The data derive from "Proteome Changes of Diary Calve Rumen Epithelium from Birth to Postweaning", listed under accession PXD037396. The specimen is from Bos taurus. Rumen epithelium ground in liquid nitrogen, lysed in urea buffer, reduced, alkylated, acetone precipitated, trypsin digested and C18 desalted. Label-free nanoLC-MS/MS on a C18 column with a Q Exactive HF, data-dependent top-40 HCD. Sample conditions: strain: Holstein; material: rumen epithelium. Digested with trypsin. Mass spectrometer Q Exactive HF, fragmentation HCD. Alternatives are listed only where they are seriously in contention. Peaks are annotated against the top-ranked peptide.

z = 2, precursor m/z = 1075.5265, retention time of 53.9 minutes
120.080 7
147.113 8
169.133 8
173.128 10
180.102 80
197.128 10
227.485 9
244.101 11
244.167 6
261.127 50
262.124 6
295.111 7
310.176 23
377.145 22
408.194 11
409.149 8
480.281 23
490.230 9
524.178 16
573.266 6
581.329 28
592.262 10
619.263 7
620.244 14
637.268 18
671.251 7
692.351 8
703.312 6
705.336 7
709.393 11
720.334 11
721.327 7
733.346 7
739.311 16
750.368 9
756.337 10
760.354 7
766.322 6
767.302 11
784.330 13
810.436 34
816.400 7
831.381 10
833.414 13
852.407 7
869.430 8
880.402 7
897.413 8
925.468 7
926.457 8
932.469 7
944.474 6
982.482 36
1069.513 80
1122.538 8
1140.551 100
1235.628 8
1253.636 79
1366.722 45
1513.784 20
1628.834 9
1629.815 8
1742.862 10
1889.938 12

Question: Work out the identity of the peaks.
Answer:
147.11	y(1)+ +K
310.18	y(2)+ +Y
480.28	y(4)+ +GI
581.33	y(5)+ +T
709.39	y(6)+ +Q
810.44	y(7)+ +T
925.47	y(8)+ +D
982.48	y(9)+ +G
1069.51	y(10)+ +S
1140.55	y(11)+ +A
1253.64	y(12)+ +L
1366.72	y(13)+ +L
1513.78	y(14)+ +F
1628.83	y(15)+ +D
1742.86	y(16)+ +N
1889.94	y(17)+ +F
261.13	b(2)+ +LM[Oxidation]
408.19	b(3)+ +F
637.27	b(5)+ +ND
784.33	b(6)+ +F
897.41	b(7)+ +L
692.35	y(6)-NH3+
1122.54	y(11)-H2O+
1235.63	y(12)-H2O+
197.13	b(2)-CH4SO+
573.27	b(5)-CH4SO+
619.26	b(5)-H2O+
620.24	b(5)-NH3+
720.33	b(6)-CH4SO+
766.32	b(6)-H2O+
767.30	b(6)-NH3+
833.41	b(7)-CH4SO+
880.40	b(7)-NH3+
756.34	a(6)+
295.11	int M[Oxidation]F
377.15	int FND
490.23	int NDFL
524.18	int M[Oxidation]FND
120.08	immonium F

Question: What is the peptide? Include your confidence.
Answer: LM[Oxidation]FNDFLLASGDTQTGIYK (firm)

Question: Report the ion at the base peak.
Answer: The ion y(11)+ accounts for m/z 1140.551: the last 11 residues (ASGDTQTGIYK), charge 1+.

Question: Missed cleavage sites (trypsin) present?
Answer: Missed sites: 0.

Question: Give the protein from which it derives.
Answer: Hydroxymethylglutaryl-CoA synthase, mitochondrial (HMGCS2, Q2KIE6), residues 315 to 333.